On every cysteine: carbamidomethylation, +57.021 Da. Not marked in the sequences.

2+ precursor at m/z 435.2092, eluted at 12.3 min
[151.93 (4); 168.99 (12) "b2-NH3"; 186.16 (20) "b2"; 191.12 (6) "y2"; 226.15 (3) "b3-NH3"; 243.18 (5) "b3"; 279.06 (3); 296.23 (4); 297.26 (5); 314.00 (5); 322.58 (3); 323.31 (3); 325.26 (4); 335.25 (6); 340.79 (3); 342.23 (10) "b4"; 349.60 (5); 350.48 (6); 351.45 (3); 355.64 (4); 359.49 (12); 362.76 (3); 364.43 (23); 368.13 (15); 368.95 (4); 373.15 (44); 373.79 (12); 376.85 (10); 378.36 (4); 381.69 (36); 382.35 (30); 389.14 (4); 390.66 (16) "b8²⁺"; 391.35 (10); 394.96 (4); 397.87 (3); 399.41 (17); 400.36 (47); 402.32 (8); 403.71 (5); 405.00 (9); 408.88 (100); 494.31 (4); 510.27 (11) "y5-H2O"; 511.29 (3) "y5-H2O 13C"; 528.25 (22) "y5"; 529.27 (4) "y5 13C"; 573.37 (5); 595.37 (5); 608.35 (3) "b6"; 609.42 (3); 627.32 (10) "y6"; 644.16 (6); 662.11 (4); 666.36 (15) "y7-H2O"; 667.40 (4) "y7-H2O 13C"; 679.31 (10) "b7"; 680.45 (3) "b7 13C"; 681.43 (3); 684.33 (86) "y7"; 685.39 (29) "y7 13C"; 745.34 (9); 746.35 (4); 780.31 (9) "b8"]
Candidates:
1) GQGVEHATA (confident, 99%)
Modifications: none | Theoretical neutral mass: 868.4039 Da | Precursor mass error: -0.1 ppm | Protein: Thrombospondin-1 (THBS1, P07996) | Species: Homo sapiens

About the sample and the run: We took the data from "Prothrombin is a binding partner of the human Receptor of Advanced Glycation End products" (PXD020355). Biological source: Homo sapiens. Pull-down from human plasma with the RAGE ectodomain, SDS-PAGE, in-gel reduction/alkylation, sequential trypsin then chymotrypsin digestion; nanoLC on a C18 PepMap column, LTQ-Orbitrap XL, positive ESI, DDA with top-9 CID. Sample conditions: material: plasma; extract: pull-down eluate, SDS-PAGE gel band, trypsin and chymotrypsin in-gel digest; fraction: gel spot 35. Cleavage enzyme: chymotrypsin. Peptides were fragmented with CID. Fragments were measured at unit resolution, so match them within 0.5 m/z.